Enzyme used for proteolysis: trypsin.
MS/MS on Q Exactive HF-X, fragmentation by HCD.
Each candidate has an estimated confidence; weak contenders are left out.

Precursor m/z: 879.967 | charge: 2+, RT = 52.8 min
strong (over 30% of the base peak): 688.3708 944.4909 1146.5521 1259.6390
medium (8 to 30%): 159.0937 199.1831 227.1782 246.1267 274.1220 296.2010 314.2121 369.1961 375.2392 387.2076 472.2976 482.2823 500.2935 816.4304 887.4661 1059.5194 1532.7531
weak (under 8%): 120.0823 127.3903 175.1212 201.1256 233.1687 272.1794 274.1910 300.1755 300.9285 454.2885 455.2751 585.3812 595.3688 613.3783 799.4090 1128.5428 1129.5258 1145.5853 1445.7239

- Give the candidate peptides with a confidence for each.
  1. ILSWLSN[Deamidated]GAQPSETVR: confident

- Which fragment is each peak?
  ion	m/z
immonium W	159.09
y1	175.12
a2	199.18
internal LS	201.13
b2	227.18
internal SW-CO	246.13
internal WL-CO	272.18
internal SW	274.12
y2	274.19
b3-H2O	296.20
internal WL	300.18
b3	314.21
internal LSW-H2O	369.20
y3	375.24
internal LSW	387.21
a4	472.30
b4-H2O	482.28
b4	500.29
a5	585.38
b5-H2O	595.37
b5	613.38
y6	688.37
y7-NH3	799.41
y7	816.43
y8	887.47
y9	944.49
y10	1059.52
y11-H2O	1128.54
y11-NH3	1129.53
y11	1146.55
y12	1259.64
y13	1445.72
y14	1532.75

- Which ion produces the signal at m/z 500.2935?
  m/z 500.2935 = b4; the first 4 residues (ILSW), charge 1+.